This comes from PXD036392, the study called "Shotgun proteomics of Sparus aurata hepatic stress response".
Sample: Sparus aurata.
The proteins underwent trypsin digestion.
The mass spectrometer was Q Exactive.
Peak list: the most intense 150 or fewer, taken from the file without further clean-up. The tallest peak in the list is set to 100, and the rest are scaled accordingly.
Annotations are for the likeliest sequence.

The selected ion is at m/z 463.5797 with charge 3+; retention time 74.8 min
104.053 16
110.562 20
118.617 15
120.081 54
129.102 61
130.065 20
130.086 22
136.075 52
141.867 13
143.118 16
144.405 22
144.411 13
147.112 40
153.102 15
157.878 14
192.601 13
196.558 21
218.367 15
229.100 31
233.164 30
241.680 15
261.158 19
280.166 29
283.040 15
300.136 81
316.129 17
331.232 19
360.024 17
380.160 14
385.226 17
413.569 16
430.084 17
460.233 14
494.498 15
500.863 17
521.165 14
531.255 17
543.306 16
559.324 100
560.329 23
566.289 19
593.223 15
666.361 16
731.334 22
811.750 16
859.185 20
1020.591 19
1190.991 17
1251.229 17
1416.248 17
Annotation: 147.11 = y1 | 331.23 = y3 | 559.32 = y5 | 280.17 = y5++ | 531.26 = b4 | 731.33 = b6 | 129.10 = y1-H2O | 130.09 = y1-NH3 | 300.14 = internal PMA | 104.05 = M immonium | 560.33 = y5 13C
What it could be:
1. SKWEEAVPMALK [probable, 90%]
Calculated monoisotopic mass: 1387.7170 Da | Mass error: +0.2 ppm | Bond coverage: 5 of 11 | From protein: Leukotriene A(4) hydrolase (LTA4H, A0A671UCF5) | Position in protein: 543-554 | Precursor neutral mass: 1387.717 Da